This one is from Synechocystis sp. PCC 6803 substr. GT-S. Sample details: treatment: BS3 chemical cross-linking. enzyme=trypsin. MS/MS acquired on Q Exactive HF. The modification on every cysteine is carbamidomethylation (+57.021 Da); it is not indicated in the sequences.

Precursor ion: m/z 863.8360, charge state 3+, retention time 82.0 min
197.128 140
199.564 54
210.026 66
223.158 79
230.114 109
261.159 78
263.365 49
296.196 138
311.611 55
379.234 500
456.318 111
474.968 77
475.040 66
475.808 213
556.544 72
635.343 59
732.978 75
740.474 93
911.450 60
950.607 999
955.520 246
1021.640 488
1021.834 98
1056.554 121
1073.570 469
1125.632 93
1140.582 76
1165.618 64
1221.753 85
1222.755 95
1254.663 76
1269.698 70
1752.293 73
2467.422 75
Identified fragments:
- y4, 456.318
- y7 +GNL, 740.474
- y9 +PL, 950.607
- y9++, 475.808
- y10 +A, 1021.640
- y12 +TV, 1221.753
- b2 +LF, 261.159
- b10, 1073.570
- b12 +PV, 1269.698
- b10-NH3, 1056.554
- int(PV), 197.128
- int(TQ), 230.114
- int(PVV), 296.196
- y12 M+1, 1222.755
Best hit: LFTQVNEAGIPVVTVAPLGNLPVIK (confidence 90%)
Modified residues: none | Molecular formula: C121H201N29O33 | Theoretical neutral mass: 2588.4942 Da | Precursor mass error: -3.1 ppm | Intensity explained: 61% | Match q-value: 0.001 | Protein: Fumarate reductase iron-sulfur subunit (sdhB, P73723) | Location: 82-106 | Stretches of unproven order: L1-F2, T3-I10, P11-V12, T14-V15, P17-L18, G19-L21, P22-K25